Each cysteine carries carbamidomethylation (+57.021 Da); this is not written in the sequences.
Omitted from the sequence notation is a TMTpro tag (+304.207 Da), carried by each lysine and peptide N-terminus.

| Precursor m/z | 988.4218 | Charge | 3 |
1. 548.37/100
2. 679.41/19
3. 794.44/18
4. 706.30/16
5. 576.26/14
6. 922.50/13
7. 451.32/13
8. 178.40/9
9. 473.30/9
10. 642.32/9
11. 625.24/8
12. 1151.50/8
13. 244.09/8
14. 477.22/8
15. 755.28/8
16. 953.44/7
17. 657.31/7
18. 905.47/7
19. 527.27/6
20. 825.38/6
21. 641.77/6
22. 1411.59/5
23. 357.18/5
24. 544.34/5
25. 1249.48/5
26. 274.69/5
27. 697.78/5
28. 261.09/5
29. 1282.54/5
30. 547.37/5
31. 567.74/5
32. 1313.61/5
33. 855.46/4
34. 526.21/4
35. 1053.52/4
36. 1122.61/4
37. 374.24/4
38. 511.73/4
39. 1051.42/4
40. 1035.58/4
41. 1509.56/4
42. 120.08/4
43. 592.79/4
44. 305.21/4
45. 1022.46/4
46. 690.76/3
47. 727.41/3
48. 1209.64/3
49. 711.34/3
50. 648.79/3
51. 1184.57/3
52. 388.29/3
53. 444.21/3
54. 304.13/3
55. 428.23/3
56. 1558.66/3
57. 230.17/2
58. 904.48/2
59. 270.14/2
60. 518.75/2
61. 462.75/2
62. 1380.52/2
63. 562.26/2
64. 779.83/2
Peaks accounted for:
451.32,y1
548.37,y2
274.69,y2^2
679.41,y3
794.44,y4
922.50,y5
1035.58,y6
1122.61,y7
1209.64,y8
642.32,b3
1051.42,b6
904.48,y5-H2O
905.47,y5-NH3
473.30,b2-H3PO4
544.34,b3-H3PO4
711.34,b4-H3PO4
825.38,b5-H3PO4
953.44,b6-H3PO4
1249.48,b8-H3PO4
1380.52,b9-H3PO4
1509.56,b10-H3PO4
244.09,int. QD
261.09,int. EM
357.18,int. LQD
444.21,int. SLQD
120.08,imm F
305.21,cleaved tag
Peptide: S[+79.9663]VAS[+79.9663]NQS[+79.9663]EMEFSSLQDMPK [99%]
Mods: phosphorylation on S1, phosphorylation on S4 and phosphorylation on S7
Formula: C103[13C]14H192N25[15N]4O49P3S2
Monoisotopic mass: 2962.2429 Da
Precursor mass error: +0.2 ppm
Intensity explained: 59%
Backbone bonds with an ion: 10 of 18
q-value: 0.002
From protein: Cell cycle and apoptosis regulator protein 2 (CCAR2, Q8N163)
Residues: 675-693
Precursor neutral mass: 2962.244 Da
Stretches of unproven order: S1-A3, S4-Q6, S7-F11

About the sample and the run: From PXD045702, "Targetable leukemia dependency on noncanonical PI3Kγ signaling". Sample organism: Homo sapiens. Urea lysis, reduction/alkylation, LysC/trypsin digestion, TMTpro-18plex labelling, Fe-NTA phosphopeptide enrichment (mini-phos), StageTip desalting; nanoLC on Accucore C18 column, Orbitrap Fusion Lumos with FAIMSpro, high-resolution MS2. The sample: extract: phosphopeptide enrichment (Fe-NTA). Proteins were subjected to digestion with trypsin. Instrument: Orbitrap Fusion Lumos (fragmentation by HCD).